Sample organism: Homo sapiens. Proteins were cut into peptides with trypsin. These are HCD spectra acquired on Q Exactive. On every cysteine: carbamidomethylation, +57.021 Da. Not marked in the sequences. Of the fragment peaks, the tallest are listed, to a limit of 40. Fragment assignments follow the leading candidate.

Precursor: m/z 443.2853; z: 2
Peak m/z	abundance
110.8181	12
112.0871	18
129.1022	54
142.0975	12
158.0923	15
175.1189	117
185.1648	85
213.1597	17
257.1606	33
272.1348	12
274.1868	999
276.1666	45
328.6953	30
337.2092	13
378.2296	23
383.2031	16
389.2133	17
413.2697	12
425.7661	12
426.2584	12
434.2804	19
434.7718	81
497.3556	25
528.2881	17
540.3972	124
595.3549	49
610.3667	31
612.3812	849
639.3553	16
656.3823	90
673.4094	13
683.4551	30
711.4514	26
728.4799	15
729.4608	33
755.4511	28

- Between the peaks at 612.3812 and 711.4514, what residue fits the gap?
  Between the peaks lies a gap of 99.0702, matching valine (V), for which the residue mass is 99.0684.

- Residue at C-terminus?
  Arginine, R.

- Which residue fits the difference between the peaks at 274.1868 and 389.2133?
  Gap: 115.0265 | Match: aspartate (D) | Residue mass: 115.0269

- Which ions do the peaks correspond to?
  274.1868 (y2) | 612.3812 (b5) | 175.1189 (y1) | 656.3823 (y5-NH3) | 185.1648 (a2) | 434.7718 (precursor-NH3++) | 595.3549 (b5-NH3) | 257.1606 (y2-NH3) | 683.4551 (a6) | 328.6953 (y5-NH3++) | 755.4511 (y6-NH3) | 711.4514 (b6) | 497.3556 (b4) | 378.2296 (y6-NH3++) | 434.2804 (precursor-H2O++) | 112.0871 (Imm-R-NH3) | 528.2881 (y4-NH3) | 213.1597 (b2) | 389.2133 (y3) | 158.0923 (y1-NH3) | 337.2092 (y5++) | 673.4094 (y5) | 272.1348 (int(RD))

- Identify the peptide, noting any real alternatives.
  LVKRDVR, probability 95%